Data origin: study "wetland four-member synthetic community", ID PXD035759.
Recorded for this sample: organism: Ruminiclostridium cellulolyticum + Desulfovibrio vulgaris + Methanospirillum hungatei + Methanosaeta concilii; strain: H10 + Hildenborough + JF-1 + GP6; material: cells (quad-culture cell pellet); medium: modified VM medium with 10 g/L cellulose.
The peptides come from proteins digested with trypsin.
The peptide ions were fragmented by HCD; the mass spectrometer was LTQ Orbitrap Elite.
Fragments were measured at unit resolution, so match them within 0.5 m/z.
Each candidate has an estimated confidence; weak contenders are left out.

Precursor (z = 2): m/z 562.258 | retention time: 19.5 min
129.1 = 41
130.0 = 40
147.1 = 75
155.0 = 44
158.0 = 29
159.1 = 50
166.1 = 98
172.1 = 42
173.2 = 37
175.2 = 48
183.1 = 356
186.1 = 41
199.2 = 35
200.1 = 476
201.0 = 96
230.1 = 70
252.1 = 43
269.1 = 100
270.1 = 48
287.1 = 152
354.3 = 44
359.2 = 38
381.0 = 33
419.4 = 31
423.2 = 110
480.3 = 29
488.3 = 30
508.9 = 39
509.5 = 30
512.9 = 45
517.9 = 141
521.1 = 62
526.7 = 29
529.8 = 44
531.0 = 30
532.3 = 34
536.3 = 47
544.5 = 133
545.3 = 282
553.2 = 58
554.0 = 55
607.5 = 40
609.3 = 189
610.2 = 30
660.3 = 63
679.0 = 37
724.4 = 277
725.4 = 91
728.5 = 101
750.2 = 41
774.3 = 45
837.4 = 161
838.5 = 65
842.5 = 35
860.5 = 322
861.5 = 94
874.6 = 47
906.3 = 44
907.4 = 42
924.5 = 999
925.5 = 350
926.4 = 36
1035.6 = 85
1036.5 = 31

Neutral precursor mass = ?
1122.501 Da, the result of (m/z minus 1.00728) times 2.

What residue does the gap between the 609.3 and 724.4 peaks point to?
A gap of 115.1 fits aspartate (D), residue mass 115.0.

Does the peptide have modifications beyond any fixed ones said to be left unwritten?
Yes: oxidation on M7.

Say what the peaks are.
y1 +K 147.1, y3 +M[Oxidation]E 423.2, y4 +W 609.3, y5 +D 724.4, y6 +I 837.4, y7 +S 924.5, y8^2 +Q 526.7, b2 +AQ 200.1, b3 +S 287.1, y1-H2O 129.1, y7-H2O 906.3, y8-H2O^2 517.9, b2-NH3 183.1, b3-H2O 269.1, a2 172.1, imm W 159.1, y4 isotope 610.2, y5 isotope 725.4, y6 isotope 838.5, y7 isotope 925.5

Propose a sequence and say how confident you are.
1) AQSIDWM[Oxidation]EK (confidence 99%)

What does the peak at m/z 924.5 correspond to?
m/z 924.5 is assigned as y7, that is, the last 7 residues (SIDWMEK), charge 1+.

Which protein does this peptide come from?
PP-loop domain protein (Ccel_3258, B8I0Z1, Ruminiclostridium cellulolyticum), residues 40 to 48.

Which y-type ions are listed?
y1, y3, y4, y5, y6, y7 and y8.